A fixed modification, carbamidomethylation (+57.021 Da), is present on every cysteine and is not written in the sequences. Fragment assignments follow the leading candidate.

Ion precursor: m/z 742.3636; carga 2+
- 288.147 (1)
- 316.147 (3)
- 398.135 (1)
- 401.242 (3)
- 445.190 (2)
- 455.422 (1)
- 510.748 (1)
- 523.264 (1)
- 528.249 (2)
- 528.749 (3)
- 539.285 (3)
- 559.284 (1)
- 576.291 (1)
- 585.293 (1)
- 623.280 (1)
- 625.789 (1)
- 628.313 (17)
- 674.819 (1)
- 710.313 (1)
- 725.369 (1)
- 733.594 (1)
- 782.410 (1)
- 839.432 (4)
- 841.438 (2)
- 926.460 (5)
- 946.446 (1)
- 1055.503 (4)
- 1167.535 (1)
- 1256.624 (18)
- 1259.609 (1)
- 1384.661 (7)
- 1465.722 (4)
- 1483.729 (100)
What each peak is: 539.285 is y5, 782.410 is y7, 839.432 is y8, 926.460 is y9, 1055.503 is y10, 528.249 is y10++, 628.313 is y12++, 1384.661 is y13, 316.147 is b3, 576.291 is y11-NH3++, 1483.729 is p
Match: VESIESGKDGYTAK (0.99)
Elemental formula: C63H102N16O25
Theoretical neutral mass: 1482.7202 Da
Precursor error: -5.1 ppm
Bonds covered: 8 of 13
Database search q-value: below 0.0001

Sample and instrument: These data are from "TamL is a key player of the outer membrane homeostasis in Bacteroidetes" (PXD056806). The sample derives from Flavobacterium johnsoniae. Conditions of this sample: medium: CYE medium. Proteolytic enzyme: trypsin. MS instrument: timsTOF Pro.